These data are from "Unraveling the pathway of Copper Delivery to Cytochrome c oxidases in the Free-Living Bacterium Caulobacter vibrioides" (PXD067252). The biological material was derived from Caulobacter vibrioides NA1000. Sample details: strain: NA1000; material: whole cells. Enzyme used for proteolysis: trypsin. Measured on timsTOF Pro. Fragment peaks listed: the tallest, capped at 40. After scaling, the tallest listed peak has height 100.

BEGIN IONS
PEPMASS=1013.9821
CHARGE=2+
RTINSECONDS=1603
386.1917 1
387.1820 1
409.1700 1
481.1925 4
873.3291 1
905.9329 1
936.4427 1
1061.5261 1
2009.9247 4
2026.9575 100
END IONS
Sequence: TDTYIEKDSSINEQIDR (0.60); or something else (0.40)
Peak annotations:
1061.5261	y9
905.9329	y15²⁺
481.1925	b4
2026.9575	prec